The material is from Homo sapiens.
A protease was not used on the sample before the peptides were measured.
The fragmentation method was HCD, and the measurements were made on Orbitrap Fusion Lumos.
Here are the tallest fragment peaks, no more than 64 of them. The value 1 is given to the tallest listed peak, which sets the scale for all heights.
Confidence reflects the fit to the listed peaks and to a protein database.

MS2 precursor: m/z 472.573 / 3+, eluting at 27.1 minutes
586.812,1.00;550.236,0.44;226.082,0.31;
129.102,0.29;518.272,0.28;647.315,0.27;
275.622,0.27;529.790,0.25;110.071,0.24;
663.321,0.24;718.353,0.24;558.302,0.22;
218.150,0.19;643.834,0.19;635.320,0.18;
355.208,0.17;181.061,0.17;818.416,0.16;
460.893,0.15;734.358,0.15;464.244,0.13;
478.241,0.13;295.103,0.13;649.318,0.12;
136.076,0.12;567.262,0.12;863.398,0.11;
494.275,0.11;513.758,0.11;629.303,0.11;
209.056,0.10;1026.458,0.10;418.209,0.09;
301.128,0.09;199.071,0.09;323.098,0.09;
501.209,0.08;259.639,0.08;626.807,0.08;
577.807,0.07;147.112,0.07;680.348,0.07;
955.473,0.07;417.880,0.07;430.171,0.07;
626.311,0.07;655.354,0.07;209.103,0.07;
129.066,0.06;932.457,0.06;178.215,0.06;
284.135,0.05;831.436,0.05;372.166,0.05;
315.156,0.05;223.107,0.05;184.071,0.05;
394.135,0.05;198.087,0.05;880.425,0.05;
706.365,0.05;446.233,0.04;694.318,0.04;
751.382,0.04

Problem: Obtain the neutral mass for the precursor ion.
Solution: 1414.697 Da = 3 × (m/z − 1.00728).

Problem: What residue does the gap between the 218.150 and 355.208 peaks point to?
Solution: The peaks are 137.058 apart, matching histidine (H) with residue mass 137.059.

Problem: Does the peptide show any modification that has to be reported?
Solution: Nope.

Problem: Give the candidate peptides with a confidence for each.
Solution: ENGGARLAEYHAK 99%

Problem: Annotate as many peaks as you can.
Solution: y1 at 147.112, y2 at 218.150, y3 at 355.208, y4 at 518.272, y4++ at 259.639, y5 at 647.315, y6 at 718.353, y7 at 831.436, y8++ at 494.275, y9++ at 529.790, y10++ at 558.302, y11++ at 586.812, y12++ at 643.834, y1-H2O at 129.102, y5-H2O at 629.303, y5-H2O++ at 315.156, y11-H2O++ at 577.807, y12-NH3++ at 635.320, b2-H2O at 226.082, b6-H2O at 567.262, b6-H2O++ at 284.135, b7-H2O at 680.348, b8-H2O at 751.382, b9-H2O at 880.425, GA internal at 129.066, HA internal at 209.103, YH internal at 301.128, YHA internal at 372.166, EYH internal at 430.171, AEYH internal at 501.209, imm H at 110.071, imm Y at 136.076

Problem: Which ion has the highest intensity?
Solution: That's y11++ at m/z 586.812, in other words the last 11 residues (GGARLAEYHAK), charge 2+.

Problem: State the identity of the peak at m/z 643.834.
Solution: m/z 643.834 is identified as y12++, representing the last 12 residues (NGGARLAEYHAK), charge 2+.

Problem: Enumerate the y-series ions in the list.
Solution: y1, y2, y3, y4, y5, y6, y7, y8, y9, y10, y11 and y12.

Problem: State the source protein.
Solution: Apolipoprotein A-I (APOA1, P02647), residues 207 to 219.